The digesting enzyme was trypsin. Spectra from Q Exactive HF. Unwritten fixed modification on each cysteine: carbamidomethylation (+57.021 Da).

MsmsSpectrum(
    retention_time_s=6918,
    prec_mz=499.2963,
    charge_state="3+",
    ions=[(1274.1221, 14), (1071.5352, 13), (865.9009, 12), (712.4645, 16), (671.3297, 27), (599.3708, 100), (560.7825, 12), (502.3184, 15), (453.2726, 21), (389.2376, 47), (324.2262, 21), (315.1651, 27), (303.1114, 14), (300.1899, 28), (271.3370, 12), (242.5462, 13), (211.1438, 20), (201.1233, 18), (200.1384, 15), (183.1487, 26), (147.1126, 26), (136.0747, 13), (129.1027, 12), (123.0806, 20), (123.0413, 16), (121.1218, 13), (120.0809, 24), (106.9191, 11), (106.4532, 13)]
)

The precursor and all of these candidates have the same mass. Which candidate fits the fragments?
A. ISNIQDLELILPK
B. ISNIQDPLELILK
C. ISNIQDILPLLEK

Option C. Count the b and y ions that match: 5 for A, 4 for B and 9 for C.

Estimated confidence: 0.99
Peaks accounted for:
| m/z | ion |
|---|---|
| 129.1027 | y1-H2O |
| 147.1126 | y1 |
| 183.1487 | int(LP-CO) |
| 201.1233 | b2 |
| 211.1438 | int(LP) |
| 300.1899 | y5++ |
| 315.1651 | b3 |
| 324.2262 | int(ILP) |
| 389.2376 | y3 |
| 453.2726 | int(PLLE) |
| 502.3184 | y4 |
| 599.3708 | y5 |
| 671.3297 | b6 |
| 712.4645 | y6 |